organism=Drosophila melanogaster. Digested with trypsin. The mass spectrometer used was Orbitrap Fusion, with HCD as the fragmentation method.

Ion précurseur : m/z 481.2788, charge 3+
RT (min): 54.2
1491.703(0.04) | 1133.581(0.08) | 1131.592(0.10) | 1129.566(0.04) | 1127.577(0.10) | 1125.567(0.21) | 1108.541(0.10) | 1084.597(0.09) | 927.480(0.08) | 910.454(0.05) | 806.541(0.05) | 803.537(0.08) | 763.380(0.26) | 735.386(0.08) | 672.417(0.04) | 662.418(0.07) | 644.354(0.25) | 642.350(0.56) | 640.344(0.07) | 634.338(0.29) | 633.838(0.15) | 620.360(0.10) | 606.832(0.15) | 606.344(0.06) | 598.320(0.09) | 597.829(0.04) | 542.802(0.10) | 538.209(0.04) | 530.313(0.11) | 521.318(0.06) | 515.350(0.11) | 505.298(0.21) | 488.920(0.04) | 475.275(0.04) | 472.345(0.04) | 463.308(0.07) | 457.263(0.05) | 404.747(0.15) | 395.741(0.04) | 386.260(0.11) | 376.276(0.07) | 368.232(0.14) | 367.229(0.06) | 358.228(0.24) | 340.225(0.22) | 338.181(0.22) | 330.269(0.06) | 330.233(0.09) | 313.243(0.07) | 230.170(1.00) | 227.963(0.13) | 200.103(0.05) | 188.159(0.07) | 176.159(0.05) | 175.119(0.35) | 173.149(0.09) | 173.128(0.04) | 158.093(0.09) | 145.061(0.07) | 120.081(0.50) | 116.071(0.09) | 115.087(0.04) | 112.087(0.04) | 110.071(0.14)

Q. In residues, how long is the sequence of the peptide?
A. Peptide length = 7 residues.

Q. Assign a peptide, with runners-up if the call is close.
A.
#1 [+229.1629]-QFEEFK[+229.1629]R: 99%

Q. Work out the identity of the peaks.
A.
112.087  imm(R-NH3)
120.081  imm(F)
158.093  y(1)-NH3
175.119  y(1)
230.170  cleaved tag
330.233  a(1)
340.225  y(3)++
358.228  b(1)
395.741  y(4)-H2O++
404.747  y(4)++
475.275  prec-H2O+++
505.298  b(2)
515.350  y(2)-NH3
542.802  y(6)++
606.344  a(3)
634.338  b(3)
662.418  y(3)-NH3
735.386  a(4)
763.380  b(4)
910.454  b(5)
1084.597  y(6)

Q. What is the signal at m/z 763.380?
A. Ion b(4) is the peak at m/z 763.380: the first 4 residues (QFEE), charge 1+.

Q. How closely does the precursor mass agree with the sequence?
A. Error in ppm: +1.0 (calculated m/z 481.2783).

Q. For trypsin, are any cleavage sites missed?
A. Number missed: 1, directly after K6.